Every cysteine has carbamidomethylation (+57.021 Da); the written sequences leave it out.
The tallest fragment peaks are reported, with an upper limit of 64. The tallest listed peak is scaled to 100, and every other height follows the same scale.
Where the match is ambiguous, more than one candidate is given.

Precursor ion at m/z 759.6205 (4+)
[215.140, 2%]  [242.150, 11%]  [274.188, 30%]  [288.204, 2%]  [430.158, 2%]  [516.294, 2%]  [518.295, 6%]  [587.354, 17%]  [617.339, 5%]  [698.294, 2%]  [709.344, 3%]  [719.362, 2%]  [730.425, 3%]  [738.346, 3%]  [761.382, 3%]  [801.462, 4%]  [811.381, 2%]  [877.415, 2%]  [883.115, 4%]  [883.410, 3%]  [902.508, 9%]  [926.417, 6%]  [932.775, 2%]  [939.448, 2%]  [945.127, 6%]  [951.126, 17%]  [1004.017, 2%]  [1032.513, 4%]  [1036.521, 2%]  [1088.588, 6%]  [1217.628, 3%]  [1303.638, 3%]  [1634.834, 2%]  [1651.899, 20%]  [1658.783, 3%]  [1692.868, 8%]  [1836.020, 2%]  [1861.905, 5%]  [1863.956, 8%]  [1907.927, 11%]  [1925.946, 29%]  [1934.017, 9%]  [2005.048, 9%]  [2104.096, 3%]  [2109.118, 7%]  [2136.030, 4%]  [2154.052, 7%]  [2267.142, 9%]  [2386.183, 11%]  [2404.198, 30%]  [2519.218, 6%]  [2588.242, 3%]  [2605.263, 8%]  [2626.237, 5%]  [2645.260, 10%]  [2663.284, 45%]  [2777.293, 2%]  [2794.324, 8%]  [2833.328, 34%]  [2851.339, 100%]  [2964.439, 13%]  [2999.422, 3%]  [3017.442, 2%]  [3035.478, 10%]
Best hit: AIGMGSDHLLDHLLSGDRDRDQDETIR
Match probability: 0.99
Modified residues: none; Molecular formula: C124H203N41O46S; Mass error: +0.1 ppm; Explained intensity: 65%; Cleavages seen: 15 of 26; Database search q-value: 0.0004; Precursor neutral mass: 3034.453 Da; Order not fixed by the main ion series: G5-S6, L10-D11, H12-S15, G16-D17, R18-D19, R20-D21, Q22-D23, E24-T25, I26-R27
Peak assignments: int TI (215.140), b3 (242.150), y2 (288.204), y4 (518.295), y12^2+ (738.346), y6 (761.382), y25^3+ (951.126), y8 (1032.513), y10 (1303.638), y14-17 (1658.783), y16-18 (1907.927), y16 (1925.946), y18-18 (2136.030), y18 (2154.052), y19 (2267.142), y20-18 (2386.183), y20 (2404.198), y21 (2519.218), y22-18 (2588.242), y23-18 (2645.260), y23 (2663.284), y24-17 (2777.293), y24 (2794.324), y25-18 (2833.328), y25 (2851.339), y26 (2964.439), precursor (3035.478)

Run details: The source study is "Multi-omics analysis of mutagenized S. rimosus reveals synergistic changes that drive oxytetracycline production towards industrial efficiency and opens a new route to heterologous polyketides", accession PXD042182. Source species: Streptomyces rimosus subsp. rimosus. Sample details: material: cells. Protease: trypsin. Instrument for these spectra: Q Exactive HF. Processing: isotope clusters collapsed and converted to charge 1; other peaks left as measured.